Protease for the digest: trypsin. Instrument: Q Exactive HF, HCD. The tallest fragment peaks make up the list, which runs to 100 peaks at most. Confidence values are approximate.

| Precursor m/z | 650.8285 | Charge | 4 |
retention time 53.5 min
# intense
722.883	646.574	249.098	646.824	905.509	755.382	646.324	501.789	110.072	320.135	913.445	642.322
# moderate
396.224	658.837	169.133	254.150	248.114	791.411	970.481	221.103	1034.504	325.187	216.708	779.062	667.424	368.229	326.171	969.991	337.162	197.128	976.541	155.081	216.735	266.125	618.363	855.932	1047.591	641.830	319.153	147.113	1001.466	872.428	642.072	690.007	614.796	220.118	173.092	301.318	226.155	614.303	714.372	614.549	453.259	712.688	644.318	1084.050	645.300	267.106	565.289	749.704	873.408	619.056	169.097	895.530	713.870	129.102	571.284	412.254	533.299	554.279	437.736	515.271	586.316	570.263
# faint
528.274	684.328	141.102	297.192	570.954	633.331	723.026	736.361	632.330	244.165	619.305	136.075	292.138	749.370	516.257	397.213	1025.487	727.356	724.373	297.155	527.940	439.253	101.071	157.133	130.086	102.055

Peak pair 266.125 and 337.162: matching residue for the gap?
Here the gap is 71.037, a match for alanine (A) with its residue mass of 71.037.

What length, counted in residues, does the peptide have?
The peptide has 22 residues.

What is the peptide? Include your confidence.
QHAPVEIDEHPCIEVRVDRETK
Confidence: 0.99
Could also be: n/a

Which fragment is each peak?
147.11 → y1 +K
533.30 → y4 +RET
501.79 → y8^2
722.88 → y12^2
791.41 → y13^2 +H
527.94 → y13^3
855.93 → y14^2 +E
570.95 → y14^3
913.45 → y15^2 +D
969.99 → y16^2 +I
1084.05 → y18^2 +VE
723.03 → y18^3
755.38 → y19^3 +P
779.06 → y20^3 +A
266.13 → b2 +QH
337.16 → b3 +A
1034.50 → b18^2
690.01 → b18^3
129.10 → y1-H2O
130.09 → y1-NH3
713.87 → y12-H2O^2
714.37 → y12-NH3^2
248.11 → b2-H2O
249.10 → b2-NH3
319.15 → b3-H2O
320.14 → b3-NH3
515.27 → b5-H2O
516.26 → b5-NH3
644.32 → b6-H2O
645.30 → b6-NH3
872.43 → b8-H2O
873.41 → b8-NH3
1001.47 → b9-H2O
570.26 → b10-NH3^2
1025.49 → b18-H2O^2
101.07 → a1
646.32 → precursor-H2O^4
646.57 → precursor-NH3^4
141.10 → int(AP-CO)
169.10 → int(AP)
169.13 → int(PV-CO)
197.13 → int(PV)
267.11 → int(EH)
326.17 → int(PVE)
439.25 → int(PVEI)
554.28 → int(PVEID)
102.06 → imm(E)
110.07 → imm(H)
528.27 → y13^3 iso1
571.28 → y14^3 iso1
646.82 → precursor-NH3^4 iso1

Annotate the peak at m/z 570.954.
The annotation at m/z 570.954 is y14^3, which stands for the last 14 residues (EHPCIEVRVDRETK), charge 3+.